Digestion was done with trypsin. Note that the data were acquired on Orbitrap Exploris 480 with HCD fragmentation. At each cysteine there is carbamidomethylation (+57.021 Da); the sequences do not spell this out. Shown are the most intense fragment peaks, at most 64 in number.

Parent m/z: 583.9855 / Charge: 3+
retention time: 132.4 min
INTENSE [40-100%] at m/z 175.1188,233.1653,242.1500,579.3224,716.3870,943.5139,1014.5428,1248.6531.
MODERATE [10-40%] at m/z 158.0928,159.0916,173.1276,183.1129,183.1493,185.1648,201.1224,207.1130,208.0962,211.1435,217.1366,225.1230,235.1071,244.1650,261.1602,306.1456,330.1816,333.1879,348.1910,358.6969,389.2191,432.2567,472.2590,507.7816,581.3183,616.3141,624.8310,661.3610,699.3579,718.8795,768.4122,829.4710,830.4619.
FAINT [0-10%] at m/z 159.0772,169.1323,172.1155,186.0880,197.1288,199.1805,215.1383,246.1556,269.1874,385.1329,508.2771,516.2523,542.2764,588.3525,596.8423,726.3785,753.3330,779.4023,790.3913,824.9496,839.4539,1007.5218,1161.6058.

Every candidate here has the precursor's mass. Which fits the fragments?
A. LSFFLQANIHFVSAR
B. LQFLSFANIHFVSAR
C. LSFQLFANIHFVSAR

B = LQFLSFANIHFVSAR.

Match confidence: 99%
What each peak is: 158.0928 y1-NH3; 159.0772 internal SA; 173.1276 internal LS-CO; 175.1188 y1; 183.1129 internal LS-H2O; 186.0880 internal AN; 201.1224 internal LS; 207.1130 internal SF-CO; 225.1230 b2-NH3; 233.1653 internal FL-CO; 235.1071 internal SF; 242.1500 b2; 246.1556 y2; 261.1602 internal FL; 306.1456 internal SFA; 330.1816 internal FLS-H2O; 333.1879 y3; 348.1910 internal FLS; 358.6969 y6²⁺; 389.2191 b3; 432.2567 y4; 472.2590 y8²⁺; 507.7816 y9²⁺; 579.3224 y5; 581.3183 y10²⁺; 616.3141 y11-NH3²⁺; 624.8310 y11²⁺; 699.3579 y6-NH3; 716.3870 y6; 779.4023 b14-H2O²⁺; 829.4710 y7; 943.5139 y8; 1014.5428 y9; 1161.6058 y10; 1248.6531 y11